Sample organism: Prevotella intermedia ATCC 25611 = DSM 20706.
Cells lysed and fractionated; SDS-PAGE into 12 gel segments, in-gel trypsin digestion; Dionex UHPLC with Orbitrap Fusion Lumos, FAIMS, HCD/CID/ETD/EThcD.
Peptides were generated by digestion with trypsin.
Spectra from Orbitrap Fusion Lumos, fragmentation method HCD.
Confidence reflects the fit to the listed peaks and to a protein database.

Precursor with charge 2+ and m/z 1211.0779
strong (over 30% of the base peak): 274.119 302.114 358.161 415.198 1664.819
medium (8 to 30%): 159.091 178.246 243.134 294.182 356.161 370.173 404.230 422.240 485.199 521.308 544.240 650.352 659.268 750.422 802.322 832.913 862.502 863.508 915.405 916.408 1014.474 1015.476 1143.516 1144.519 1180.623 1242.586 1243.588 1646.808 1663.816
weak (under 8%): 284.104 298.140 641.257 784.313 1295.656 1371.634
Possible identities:
- DWLEDVPGNTDTTDLVEVQFK 0.99
PTMs: none
Molecular formula: C107H161N25O39
Calculated mass: 2420.1384 Da
Precursor mass error: +1.2 ppm
Bonds covered: 10 of 20
Measured neutral mass: 2420.141 Da
Specificity: one end was not made by the enzyme
Identified fragments:
m/z 159.091: imm. W
m/z 243.134: int. LE
m/z 274.119: a2
m/z 284.104: b2-H2O
m/z 294.182: y2
m/z 302.114: b2
m/z 358.161: int. LED
m/z 370.173: int. PGNT
m/z 404.230: y3-H2O
m/z 415.198: b3
m/z 422.240: y3
m/z 485.199: int. PGNTD
m/z 521.308: y4
m/z 544.240: b4
m/z 641.257: b5-H2O
m/z 650.352: y5
m/z 659.268: b5
m/z 862.502: y7
m/z 1663.816: y15